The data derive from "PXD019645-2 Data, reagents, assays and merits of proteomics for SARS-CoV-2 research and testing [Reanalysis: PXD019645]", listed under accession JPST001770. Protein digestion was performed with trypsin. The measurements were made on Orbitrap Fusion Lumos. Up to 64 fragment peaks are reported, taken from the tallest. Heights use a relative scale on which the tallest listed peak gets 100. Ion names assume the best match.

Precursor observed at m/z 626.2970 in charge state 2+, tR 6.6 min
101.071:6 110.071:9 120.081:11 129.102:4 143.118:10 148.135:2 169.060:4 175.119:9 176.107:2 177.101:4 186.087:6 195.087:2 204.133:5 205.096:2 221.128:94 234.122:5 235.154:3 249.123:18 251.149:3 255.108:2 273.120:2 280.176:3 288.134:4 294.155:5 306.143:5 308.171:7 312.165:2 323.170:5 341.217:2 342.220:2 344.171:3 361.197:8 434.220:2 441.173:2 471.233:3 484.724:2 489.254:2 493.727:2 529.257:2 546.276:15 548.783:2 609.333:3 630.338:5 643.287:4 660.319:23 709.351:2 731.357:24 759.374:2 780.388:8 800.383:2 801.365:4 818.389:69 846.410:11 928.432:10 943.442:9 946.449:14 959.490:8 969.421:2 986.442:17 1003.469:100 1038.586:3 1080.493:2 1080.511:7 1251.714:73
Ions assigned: 175.119 y1 | 361.197 y2 | 489.254 y3 | 546.276 y4 | 660.319 y5 | 731.357 y6 | 818.389 y7 | 946.449 y8 | 1003.469 y9 | 249.123 b2 | 306.143 b3 | 344.171 y2-NH3 | 643.287 y5-NH3 | 800.383 y7-H2O | 801.365 y7-NH3 | 928.432 y8-H2O | 986.442 y9-NH3 | 493.727 y9-NH3++ | 288.134 b3-H2O | 221.128 a2 | 177.101 int FG-CO | 186.087 int GQ | 205.096 int FG | 255.108 int GQS-H2O | 273.120 int GQS | 101.071 imm Q | 120.081 imm F
Putative peptide: TFGQSANGQWR [secure, 99%]
Chemical formula: C54H78N18O17; Explained intensity: 67%; Bond coverage: 9 of 10; Precursor neutral mass: 1250.579 Da; Order not shown by the fragments: T1-F2